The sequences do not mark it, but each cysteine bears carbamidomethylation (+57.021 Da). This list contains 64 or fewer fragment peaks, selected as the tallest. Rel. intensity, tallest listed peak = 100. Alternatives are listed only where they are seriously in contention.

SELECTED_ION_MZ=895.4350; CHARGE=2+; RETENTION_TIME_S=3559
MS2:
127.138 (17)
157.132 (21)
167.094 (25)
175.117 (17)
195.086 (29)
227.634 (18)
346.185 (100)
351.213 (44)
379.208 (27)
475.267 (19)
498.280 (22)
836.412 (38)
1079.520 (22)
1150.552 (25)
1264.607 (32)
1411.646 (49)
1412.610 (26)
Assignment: IAGHFNAQDIYVDGNR
Assignment confidence: 0.90
Competing matches: none found
PTMs: none | Molecular formula: C78H116N24O25 | Theoretical neutral mass: 1788.8543 Da | Matched intensity: 81% | Bonds covered: 7 of 15 | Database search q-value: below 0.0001 | From protein: Ribonuclease J (rnj, A0A0H2ZMS9) | Neutral mass: 1788.855 Da
Identified fragments:
m/z 157.132: a2
m/z 167.094: GH-CO internal
m/z 175.117: y1
m/z 195.086: GH internal
m/z 346.185: y3
m/z 351.213: a4
m/z 379.208: b4
m/z 836.412: y7
m/z 1079.520: y9
m/z 1150.552: y10
m/z 1264.607: y11
m/z 1411.646: y12

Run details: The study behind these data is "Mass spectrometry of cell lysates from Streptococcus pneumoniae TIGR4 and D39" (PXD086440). The study covers Streptococcus pneumoniae TIGR4 and Streptococcus pneumoniae D39. Experimental condition: strain: TIGR4; genotype: wild type; material: cell lysate; extract: size-exclusion fractions 4-5, >10 kDa, SDS-PAGE band. Protein digestion was performed with trypsin. Measured on Q Exactive HF.